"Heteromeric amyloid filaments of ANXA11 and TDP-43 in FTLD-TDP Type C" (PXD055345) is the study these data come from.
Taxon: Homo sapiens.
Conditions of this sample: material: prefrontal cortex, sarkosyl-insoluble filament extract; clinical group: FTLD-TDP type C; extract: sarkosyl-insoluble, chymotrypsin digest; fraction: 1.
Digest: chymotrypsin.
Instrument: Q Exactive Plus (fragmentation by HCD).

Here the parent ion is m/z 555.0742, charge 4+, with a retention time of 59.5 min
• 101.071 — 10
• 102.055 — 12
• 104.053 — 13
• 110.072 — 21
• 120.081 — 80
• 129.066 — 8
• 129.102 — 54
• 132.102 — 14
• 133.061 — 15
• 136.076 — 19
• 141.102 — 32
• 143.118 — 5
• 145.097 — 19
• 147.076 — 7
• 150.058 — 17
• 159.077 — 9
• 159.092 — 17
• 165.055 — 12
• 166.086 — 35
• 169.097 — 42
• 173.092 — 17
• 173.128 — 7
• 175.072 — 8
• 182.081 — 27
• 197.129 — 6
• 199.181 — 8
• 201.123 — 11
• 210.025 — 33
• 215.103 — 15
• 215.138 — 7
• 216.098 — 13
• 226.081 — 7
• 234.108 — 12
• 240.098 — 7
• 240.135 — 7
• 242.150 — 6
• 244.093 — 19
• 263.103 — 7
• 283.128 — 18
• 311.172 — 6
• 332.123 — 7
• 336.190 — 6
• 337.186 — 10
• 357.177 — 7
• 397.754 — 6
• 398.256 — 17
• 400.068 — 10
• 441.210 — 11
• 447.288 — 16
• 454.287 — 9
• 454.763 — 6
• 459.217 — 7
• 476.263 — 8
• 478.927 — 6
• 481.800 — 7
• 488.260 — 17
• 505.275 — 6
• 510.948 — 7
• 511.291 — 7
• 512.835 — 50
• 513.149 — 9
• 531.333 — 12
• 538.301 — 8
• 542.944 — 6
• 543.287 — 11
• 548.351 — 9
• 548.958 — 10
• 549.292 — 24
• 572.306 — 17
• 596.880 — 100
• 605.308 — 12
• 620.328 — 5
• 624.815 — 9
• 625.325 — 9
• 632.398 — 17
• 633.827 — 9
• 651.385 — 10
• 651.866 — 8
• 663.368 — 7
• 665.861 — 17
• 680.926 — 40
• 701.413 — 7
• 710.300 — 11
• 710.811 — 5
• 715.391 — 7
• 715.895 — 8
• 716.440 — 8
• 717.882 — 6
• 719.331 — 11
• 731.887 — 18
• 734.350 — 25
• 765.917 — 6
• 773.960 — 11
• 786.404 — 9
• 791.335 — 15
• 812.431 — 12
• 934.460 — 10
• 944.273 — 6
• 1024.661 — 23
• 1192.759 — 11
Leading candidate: TAASAGLVDAPAPAPAAARKAKVL
Conf.: fairly confident
Modified residues: none; Formula: C98H169N29O29; Theoretical neutral mass: 2216.2641 Da; Error: +1.6 ppm; Intensity explained: 30%; From protein: Synapsin-2 (SYN2, Q92777); Observed mass: 2216.268 Da; Specificity: one end was not made by the enzyme; Stretches of unproven order: T1-A2, A3-G6, P15-V23
Ions assigned:
132.102  y1
145.097  a2
173.092  b2
216.098  internal-SAG
240.135  internal-APA
242.150  internal-AGL
311.172  internal-APAA
337.186  internal-APAP
398.256  y12^3+
441.210  b6-H2O
454.287  y14^3+
459.217  b6
505.275  internal-PAPAPA
512.835  y10^2+
548.351  y11^2+
572.306  b7
596.880  y12^2+
632.398  y13^2+
680.926  y14^2+
716.440  y15^2+
773.960  y16^2+
786.404  b9
1024.661  y10
1192.759  y12